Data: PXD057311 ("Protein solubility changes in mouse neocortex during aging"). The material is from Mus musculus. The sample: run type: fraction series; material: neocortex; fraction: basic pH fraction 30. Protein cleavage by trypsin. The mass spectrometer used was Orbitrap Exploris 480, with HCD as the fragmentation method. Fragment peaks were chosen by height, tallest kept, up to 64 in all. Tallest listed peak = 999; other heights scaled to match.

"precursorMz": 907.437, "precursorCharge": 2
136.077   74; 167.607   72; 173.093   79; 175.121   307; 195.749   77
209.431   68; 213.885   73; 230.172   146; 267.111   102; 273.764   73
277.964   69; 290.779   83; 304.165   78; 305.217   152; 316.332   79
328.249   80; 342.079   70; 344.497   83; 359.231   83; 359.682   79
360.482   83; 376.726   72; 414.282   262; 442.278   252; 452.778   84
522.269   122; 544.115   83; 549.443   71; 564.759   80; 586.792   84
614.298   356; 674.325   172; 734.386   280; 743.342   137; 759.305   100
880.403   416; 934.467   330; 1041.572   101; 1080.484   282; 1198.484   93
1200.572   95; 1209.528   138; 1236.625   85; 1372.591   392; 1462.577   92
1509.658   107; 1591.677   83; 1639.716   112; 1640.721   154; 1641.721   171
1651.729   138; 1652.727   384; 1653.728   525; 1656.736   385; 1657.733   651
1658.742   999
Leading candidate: [TMTpro]-HYEAEHEFYER
How sure: secure
Monoisotopic mass: 1812.8392 Da; Cleavages seen: 9 of 10; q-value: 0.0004; Protein's organism: Mus musculus; Neutral mass: 1812.859 Da
Annotated peaks: 880.403 [y6] | 1372.591 [y10] | 614.298 [y4] | 934.467 [b5] | 175.121 [y1] | 1080.484 [y8] | 734.386 [b3] | 414.282 [a1] | 442.278 [b1] | 674.325 [b8(2+)] | 305.217 [whole tag] | 1209.528 [y9] | 743.342 [y5] | 1200.572 [b7] | 304.165 [y2] | 136.077 [imm Y]